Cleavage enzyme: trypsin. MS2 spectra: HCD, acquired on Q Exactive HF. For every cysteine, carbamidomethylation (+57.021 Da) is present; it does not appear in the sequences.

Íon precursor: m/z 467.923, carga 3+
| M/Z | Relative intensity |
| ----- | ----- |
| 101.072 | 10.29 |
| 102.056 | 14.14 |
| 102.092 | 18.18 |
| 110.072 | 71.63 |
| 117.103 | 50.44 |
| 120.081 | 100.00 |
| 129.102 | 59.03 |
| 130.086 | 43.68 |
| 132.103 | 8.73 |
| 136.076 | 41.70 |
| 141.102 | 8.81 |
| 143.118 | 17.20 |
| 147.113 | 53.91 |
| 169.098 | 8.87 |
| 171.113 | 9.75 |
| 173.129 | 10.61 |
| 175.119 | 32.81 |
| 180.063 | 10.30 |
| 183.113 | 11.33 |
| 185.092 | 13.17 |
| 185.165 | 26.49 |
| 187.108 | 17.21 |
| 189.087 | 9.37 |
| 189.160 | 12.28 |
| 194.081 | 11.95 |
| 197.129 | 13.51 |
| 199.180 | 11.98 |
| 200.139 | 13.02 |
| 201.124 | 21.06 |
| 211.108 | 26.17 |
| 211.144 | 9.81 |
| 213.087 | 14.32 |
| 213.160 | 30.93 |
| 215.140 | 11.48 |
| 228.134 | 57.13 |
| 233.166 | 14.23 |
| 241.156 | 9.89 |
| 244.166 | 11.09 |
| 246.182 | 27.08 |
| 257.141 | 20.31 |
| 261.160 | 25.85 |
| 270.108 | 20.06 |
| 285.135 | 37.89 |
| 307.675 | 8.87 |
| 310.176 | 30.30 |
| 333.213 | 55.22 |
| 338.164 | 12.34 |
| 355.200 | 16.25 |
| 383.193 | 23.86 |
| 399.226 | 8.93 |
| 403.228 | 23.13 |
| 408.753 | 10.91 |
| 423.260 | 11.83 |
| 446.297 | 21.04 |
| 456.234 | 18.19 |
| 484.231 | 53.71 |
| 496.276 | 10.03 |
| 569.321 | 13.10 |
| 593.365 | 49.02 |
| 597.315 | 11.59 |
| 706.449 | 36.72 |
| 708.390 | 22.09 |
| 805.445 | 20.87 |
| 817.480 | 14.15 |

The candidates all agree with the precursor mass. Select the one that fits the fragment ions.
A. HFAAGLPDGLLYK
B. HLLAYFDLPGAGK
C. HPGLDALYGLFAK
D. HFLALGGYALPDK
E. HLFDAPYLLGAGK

A. Tally of matched b and y ions: 10 for A, 1 for B, 2 for C, 2 for D and 1 for E.

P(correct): 0.99
Matched peaks:
120.081 → imm(F)
110.072 → imm(H)
129.102 → y1-18
147.113 → y1
484.231 → b5
593.365 → y5
130.086 → y1-17
136.076 → imm(Y)
285.135 → b2
310.176 → y2
383.193 → int(GLPD)
403.228 → y7(2+)
708.390 → y6
805.445 → y7
257.141 → a2
270.108 → int(PDG)
456.234 → a5
569.321 → a6
338.164 → b3-18
423.260 → y3
597.315 → b6
496.276 → int(PDGLL)
399.226 → int(DGLL)